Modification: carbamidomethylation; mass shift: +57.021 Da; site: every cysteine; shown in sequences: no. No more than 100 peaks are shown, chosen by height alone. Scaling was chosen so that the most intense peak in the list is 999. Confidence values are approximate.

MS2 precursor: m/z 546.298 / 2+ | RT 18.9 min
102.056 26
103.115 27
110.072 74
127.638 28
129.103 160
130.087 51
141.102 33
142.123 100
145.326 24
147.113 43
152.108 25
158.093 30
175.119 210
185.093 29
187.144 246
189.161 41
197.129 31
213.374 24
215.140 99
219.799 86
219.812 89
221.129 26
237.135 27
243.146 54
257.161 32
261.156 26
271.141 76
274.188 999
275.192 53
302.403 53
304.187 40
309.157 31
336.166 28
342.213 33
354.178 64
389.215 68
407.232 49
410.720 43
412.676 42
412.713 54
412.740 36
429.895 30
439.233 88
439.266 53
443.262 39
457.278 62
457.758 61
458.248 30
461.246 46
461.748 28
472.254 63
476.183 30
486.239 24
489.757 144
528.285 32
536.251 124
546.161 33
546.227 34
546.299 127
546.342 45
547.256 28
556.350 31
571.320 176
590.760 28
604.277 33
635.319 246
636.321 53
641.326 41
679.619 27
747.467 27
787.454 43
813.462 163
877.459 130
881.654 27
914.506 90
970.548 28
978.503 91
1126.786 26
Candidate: ITK(gg)VM(ox)DVR (0.99)
Mods: a diglycine remnant of ubiquitin on K3 and oxidation on M5
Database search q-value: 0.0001
Protein match: Putative lipid scramblase CLPTM1 (CLPTM1, O96005)
Location: 434-441
Taxon: Homo sapiens
Neutral mass: 1090.581 Da
Residues the ladder does not order: none
Marked peaks: [(274.188, "y2"), (187.144, "a2"), (635.319, "y5"), (175.119, "y1"), (571.320, "y5-64"), (813.462, "y6-64"), (489.757, "y7^2+"), (877.459, "y6"), (546.299, "precursor^2+"), (536.251, "y4"), (215.140, "b2"), (978.503, "y7"), (914.506, "y7-64"), (439.233, "y6^2+"), (389.215, "y3"), (472.254, "y4-64"), (457.278, "b3"), (457.758, "y7-64^2+"), (439.266, "b3-18"), (275.192, "y2 iso1"), (636.321, "y5 iso1"), (407.232, "y6-64^2+"), (443.262, "internal TK(gg)V"), (604.277, "internal K(gg)VM(ox)D"), (342.213, "internal K(gg)V"), (257.161, "y2-17"), (556.350, "b4"), (197.129, "b2-18"), (309.157, "y5-18^2+"), (158.093, "y1-17")]

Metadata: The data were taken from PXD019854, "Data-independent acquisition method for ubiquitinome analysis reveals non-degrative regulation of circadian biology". Sample origin: Homo sapiens. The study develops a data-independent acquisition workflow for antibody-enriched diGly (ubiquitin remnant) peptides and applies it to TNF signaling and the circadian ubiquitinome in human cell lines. Recorded for this sample: strain: U2OS; material: cells; treatment: MG132 (proteasome inhibitor); dose: 10 µM; time: 4 h; medium: DMEM with 10% fetal bovine serum; extract: diGly (K-ε-GG) antibody enrichment; fraction: pool P1. The peptides come from proteins digested with trypsin. These are HCD spectra acquired on Q Exactive.